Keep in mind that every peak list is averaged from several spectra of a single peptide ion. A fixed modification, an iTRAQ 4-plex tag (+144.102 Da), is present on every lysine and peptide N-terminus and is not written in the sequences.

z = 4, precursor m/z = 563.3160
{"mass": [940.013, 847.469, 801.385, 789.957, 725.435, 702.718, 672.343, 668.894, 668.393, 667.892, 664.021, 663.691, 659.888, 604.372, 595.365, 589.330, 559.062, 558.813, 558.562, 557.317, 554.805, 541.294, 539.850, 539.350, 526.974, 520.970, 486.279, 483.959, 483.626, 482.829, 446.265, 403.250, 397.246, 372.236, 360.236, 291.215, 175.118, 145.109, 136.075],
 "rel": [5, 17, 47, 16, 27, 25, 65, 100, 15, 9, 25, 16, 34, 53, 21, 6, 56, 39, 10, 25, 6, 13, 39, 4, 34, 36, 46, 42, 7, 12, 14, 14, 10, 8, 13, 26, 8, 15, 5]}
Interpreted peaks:
y7(2+): 668.894
b5: 672.343
precursor-NH3(4+): 559.062
y6(2+): 604.372
b6: 801.385
b3: 486.279
y8(3+): 483.959
y5(2+): 539.850
precursor-H2O(4+): 558.813
y7-H2O(2+): 659.888
y9(3+): 526.974
y8(2+): 725.435
y1: 291.215
b4: 557.317
y6-H2O(2+): 595.365
y10(2+): 847.469
y9(2+): 789.957
tag ion: 145.109
y6(3+): 403.250
y7(3+): 446.265
y5(3+): 360.236
y4(2+): 482.829
b2: 372.236
y12(2+): 940.013
Putative peptide: VQNADEIEENKEKK (99%)
Molecular formula: C85[13C]12H164N24[15N]4O32
Calculated monoisotopic mass: 2249.2350 Da
Order not fixed by the main ion series: V1-Q2, K11-K13

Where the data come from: The sample originates from Plasmodium falciparum. The peptide ions were fragmented by HCD.